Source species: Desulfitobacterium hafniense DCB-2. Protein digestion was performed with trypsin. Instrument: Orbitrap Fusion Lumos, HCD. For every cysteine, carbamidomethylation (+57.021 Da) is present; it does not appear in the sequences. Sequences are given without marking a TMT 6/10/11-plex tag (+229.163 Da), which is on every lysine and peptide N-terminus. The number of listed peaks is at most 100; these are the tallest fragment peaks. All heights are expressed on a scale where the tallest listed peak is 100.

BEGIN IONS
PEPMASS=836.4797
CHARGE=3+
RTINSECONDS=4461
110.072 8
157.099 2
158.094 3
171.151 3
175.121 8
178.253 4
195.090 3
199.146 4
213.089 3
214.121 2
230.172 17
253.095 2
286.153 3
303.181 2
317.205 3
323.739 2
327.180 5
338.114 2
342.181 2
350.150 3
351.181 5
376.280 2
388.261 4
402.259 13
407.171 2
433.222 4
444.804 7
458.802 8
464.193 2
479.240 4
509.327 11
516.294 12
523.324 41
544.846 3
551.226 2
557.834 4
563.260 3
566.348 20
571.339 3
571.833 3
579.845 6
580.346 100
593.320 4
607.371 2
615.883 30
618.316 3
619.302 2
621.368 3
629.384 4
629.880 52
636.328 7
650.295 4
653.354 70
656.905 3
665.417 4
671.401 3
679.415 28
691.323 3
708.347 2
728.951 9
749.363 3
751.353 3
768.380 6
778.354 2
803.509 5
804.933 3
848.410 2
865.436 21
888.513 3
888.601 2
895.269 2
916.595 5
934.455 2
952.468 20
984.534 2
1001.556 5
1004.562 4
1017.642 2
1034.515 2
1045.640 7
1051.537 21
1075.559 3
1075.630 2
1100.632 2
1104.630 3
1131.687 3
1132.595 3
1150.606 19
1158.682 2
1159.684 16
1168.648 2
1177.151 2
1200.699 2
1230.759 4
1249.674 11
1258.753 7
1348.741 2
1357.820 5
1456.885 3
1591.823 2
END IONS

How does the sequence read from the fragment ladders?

Neutral precursor mass: 2506.417 Da, from m/z 836.4797 at charge 3+.

y ions in order from the C-terminus, measured from water plus a proton (19.018):
y1 175.121: +156.103 = R
y2 303.181: +128.060 = Q
y ion 516.294: +213.113 = a gap that fits G + R, or N + V (order open)
y ion 653.354: +137.060 = H
y ion 768.380: +115.026 = D
y ion 865.436: +97.056 = P
y ion 952.468: +87.032 = S
y ion 1051.537: +99.069 = V
y ion 1150.606: +99.069 = V
y ion 1249.674: +99.068 = V
y ion 1348.741: +99.067 = V
y ion 1591.823: +243.082 = a gap that fits D + Q, or E + N, or G + W (order open)
End of the y ladder to MH+: 915.60 = an unread stretch

b-ion ladder, read starting at the N-terminus, from a single proton (1.007):
b1 317.205: +316.198 = S with the terminal +229.16
b3 803.509: +486.304 = a gap that fits E + K(+229.16) (order open)
b4 916.595: +113.086 = L/I
b5 1045.640: +129.045 = E
b6 1159.684: +114.044 = N
b7 1258.753: +99.069 = V
b8 1357.820: +99.067 = V
b9 1456.885: +99.065 = V

These singly charged ions give only part of the sequence: S<gap 486.304>LENVVVVSPDH<gap 213.113>QR. Read L as L or I.

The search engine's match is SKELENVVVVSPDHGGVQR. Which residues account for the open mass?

K[TMT6plex]E accounts for the 486.304 gap (calc. 486.300).
GGV accounts for the 213.113 gap (calc. 213.111).
Total: 2506.391 Da calculated, 2506.417 Da from the precursor.

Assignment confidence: very high
Labelled peaks:
110.072  immonium H
157.099  GV internal
158.094  y1-17
171.151  VV-28 internal
175.121  y1
195.090  HG internal
199.146  VV internal
213.089  PD internal
214.121  NV internal
230.172  tag ion
253.095  DH internal
286.153  y2-17
303.181  y2
317.205  b1
327.180  y6(2+)
342.181  GGVQ internal
350.150  PDH internal
351.181  HGGV internal
402.259  b3(2+)
407.171  PDHG internal
433.222  y8(2+)
458.802  b4(2+)
464.193  PDHGG internal
516.294  y5
523.324  b5(2+)
563.260  PDHGGV internal
571.339  b6-18(2+)
571.833  b6-17(2+)
580.346  b6(2+)
621.368  b7-17(2+)
629.880  b7(2+)
636.328  y6-17
653.354  y6
679.415  b8(2+)
728.951  b9(2+)
751.353  y7-17
768.380  y7
803.509  b3
848.410  y8-17
865.436  y8
888.601  a4
916.595  b4
934.455  y9-18
952.468  y9
1017.642  a5
1034.515  y10-17
1045.640  b5
1051.537  y10
1131.687  a6
1132.595  y11-18
1150.606  y11
1159.684  b6
1230.759  a7
1249.674  y12
1258.753  b7
1348.741  y13
1357.820  b8
1456.885  b9
1591.823  y15